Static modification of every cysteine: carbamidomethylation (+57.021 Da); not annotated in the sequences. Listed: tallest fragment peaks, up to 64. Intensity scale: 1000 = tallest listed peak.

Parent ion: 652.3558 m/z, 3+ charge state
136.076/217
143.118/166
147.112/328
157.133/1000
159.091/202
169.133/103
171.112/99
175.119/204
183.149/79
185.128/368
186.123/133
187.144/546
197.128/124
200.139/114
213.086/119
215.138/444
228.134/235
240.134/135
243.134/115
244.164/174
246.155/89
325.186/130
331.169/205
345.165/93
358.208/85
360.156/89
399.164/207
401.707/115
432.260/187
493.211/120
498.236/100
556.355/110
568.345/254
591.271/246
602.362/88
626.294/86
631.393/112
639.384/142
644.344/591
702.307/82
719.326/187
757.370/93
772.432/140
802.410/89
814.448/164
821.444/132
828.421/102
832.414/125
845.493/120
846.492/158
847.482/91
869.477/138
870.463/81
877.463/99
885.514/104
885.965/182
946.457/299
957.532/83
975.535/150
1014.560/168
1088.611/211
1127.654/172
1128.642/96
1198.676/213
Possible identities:
1) ALEDAEKAIELKPDWVK (prob. 99%)
Modifications: none
Molecular formula: C89H143N21O28
Mass error: +2.3 ppm
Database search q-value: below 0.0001
Neutral mass: 1954.046 Da
Assigned peaks: {"147.112": "y1+", "157.133": "a2+", "159.091": "Imm-W", "185.128": "b2+", "399.164": "internal PDW", "432.260": "y3+", "498.236": "internal PDWV", "644.344": "y5+", "757.370": "b7+", "772.432": "y6+", "821.444": "y14++", "885.514": "y7+", "885.965": "y15++", "1014.560": "y8+", "1127.654": "y9+", "1198.676": "y10+"}

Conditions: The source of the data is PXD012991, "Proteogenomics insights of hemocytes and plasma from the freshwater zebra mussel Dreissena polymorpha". The sample comes from Dreissena polymorpha. Protein cleavage by trypsin. The spectra were recorded on Q Exactive.